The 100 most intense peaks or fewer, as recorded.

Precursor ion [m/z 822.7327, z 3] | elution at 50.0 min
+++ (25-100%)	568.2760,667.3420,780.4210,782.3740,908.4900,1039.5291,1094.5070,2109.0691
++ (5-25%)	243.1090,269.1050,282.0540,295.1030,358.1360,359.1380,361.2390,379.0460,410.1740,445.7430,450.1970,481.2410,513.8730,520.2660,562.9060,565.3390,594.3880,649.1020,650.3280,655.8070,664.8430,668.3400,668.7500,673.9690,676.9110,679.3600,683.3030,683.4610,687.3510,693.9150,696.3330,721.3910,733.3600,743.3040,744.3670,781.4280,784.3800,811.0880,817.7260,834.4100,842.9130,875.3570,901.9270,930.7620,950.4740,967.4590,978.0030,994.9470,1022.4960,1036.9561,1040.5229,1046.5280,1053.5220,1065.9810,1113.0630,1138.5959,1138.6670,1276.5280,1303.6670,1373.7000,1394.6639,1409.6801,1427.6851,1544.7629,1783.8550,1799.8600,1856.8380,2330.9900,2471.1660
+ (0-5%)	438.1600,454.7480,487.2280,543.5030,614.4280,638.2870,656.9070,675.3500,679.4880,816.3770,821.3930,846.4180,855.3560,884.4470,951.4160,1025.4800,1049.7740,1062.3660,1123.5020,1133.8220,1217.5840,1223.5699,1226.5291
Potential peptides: {"GNADPIVDPSQFSVMQTNFGITK": 0.99}
Precursor mass error: -5.4 ppm | Share of listed intensity explained: 56% | Backbone bonds with an ion: 12 of 22 | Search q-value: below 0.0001 | From protein: Cytochrome c (SAMN05444388_108134, A0A1M5RGK7) | Taxon: Flavobacterium johnsoniae | Observed mass: 2465.176 Da | Order not fixed by the main ion series: G1-A3, P5-I6, P9-Q11, F12-S13, T17-N18, F19-G20, I21-K23
Matched peaks: {"361.2390": "y3 +ITK", "565.3390": "y5 +FG", "780.4210": "y7 +TN", "908.4900": "y8 +Q", "454.7480": "y8++", "1039.5291": "y9 +M", "520.2660": "y9++", "1138.5959": "y10 +V", "842.9130": "y15++", "1799.8600": "y16 +D", "2109.0691": "y19 +PIV", "243.1090": "b3 +GNA", "358.1360": "b4 +D", "568.2760": "b6 +PI", "667.3420": "b7 +V", "782.3740": "b8 +D", "1094.5070": "b11 +PSQ", "1427.6851": "b14 +FSV", "445.7430": "y8-H2O++", "1022.4960": "y9-NH3", "834.4100": "y15-NH3++", "1046.5280": "y19-NH3++", "438.1600": "b5-NH3", "650.3280": "b7-NH3", "1223.5699": "b12-H2O", "1409.6801": "b14-H2O", "450.1970": "SQFS internal", "668.3400": "b7 iso1", "781.4280": "y7 iso1"}

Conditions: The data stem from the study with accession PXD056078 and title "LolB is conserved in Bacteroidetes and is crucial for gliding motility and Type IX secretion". The sample under study is from Flavobacterium johnsoniae. Digestion was done with trypsin. Spectra were acquired on timsTOF Pro.